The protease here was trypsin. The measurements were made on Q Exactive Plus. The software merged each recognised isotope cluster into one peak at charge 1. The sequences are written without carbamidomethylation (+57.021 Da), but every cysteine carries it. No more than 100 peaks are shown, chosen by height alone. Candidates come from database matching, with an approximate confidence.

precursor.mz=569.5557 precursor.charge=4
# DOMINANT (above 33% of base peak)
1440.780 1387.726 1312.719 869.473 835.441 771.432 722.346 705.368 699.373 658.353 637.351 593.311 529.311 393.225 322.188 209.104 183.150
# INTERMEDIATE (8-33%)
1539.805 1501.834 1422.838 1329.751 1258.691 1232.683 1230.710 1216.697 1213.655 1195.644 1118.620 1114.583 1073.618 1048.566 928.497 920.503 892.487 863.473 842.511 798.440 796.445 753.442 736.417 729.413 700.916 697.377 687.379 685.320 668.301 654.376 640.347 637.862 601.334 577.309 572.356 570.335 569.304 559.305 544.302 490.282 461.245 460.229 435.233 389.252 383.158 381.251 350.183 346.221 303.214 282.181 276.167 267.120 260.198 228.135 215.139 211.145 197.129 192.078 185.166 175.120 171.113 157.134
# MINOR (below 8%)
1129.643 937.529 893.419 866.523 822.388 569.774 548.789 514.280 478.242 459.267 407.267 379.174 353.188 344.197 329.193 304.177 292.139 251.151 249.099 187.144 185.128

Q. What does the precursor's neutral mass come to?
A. That works out to 2274.194 Da: (m/z − 1.00728) × 4.

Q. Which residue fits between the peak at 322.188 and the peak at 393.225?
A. A gap of 71.037 fits alanine (A), residue mass 71.037.

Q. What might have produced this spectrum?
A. AHLAPFVPGHSVVQIEGM[Oxidation]LTR
Assignment confidence: 99%
Runners-up: none

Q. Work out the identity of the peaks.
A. 175.12 -> y1 | 276.17 -> y2 | 389.25 -> y3 | 593.31 -> y5 | 722.35 -> y6 | 835.44 -> y7 | 1539.81 -> y14 | 209.10 -> b2 | 322.19 -> b3 | 393.23 -> b4 | 490.28 -> b5 | 637.35 -> b6 | 736.42 -> b7 | 514.28 -> b10++ | 1114.58 -> b11 | 1213.66 -> b12 | 1312.72 -> b13 | 1440.78 -> b14 | 529.31 -> y5-CH4SO | 658.35 -> y6-CH4SO | 304.18 -> b3-H2O | 548.79 -> b11-H2O++ | 1195.64 -> b12-H2O | 282.18 -> internal LAP | 344.20 -> internal PFV | 379.17 -> internal PGHS | 478.24 -> internal PGHSV | 577.31 -> internal PGHSVV

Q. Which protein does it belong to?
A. Glycine dehydrogenase (decarboxylating) (gcvP, A0A2T4XXP2), residues 728 to 748.

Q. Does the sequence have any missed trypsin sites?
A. No missed cleavages.

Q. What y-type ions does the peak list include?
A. y1, y2, y3, y5, y6, y7 and y14.

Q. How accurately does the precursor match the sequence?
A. With a calculated m/z of 569.5559, the error comes to -0.3 ppm.